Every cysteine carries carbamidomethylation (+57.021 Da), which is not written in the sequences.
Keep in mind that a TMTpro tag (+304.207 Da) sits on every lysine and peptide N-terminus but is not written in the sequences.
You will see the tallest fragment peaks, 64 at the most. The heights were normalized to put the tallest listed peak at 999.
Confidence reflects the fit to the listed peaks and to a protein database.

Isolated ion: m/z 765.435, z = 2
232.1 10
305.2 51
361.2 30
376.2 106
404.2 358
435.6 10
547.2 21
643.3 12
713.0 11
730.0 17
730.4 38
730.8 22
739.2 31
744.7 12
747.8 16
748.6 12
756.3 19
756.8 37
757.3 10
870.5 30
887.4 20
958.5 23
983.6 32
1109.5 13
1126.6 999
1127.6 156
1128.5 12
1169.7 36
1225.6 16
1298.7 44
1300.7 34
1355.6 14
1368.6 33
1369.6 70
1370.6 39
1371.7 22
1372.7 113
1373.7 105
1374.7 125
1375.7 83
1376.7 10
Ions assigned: 232.1 y2, 361.2 y3, 376.2 a1, 404.2 b1, 547.2 y5, 870.5 b6, 958.5 y9, 983.6 b7, 1126.6 y11, 1127.6 y11 13C, 1169.7 b9, 1298.7 b10
Interpretation: VPAANLLGEEGR
Probability correct: 0.99
Other contenders: -
Modifications: only the fixed ones
Chemical formula: C60[13C]7H113N17[15N]2O21
Share of listed intensity explained: 65%
Bond coverage: 6 of 11
Order not shown by the fragments: P2-A3, A4-L6, G8-E9, G11-R12

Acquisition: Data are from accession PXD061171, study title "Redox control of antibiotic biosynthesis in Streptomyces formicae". The sample analysed here came from Streptomyces formicae. Proteolytic enzyme: trypsin. Fragmentation was carried out by CID, with Orbitrap Eclipse as the instrument. Fragment tolerance: 0.5 m/z.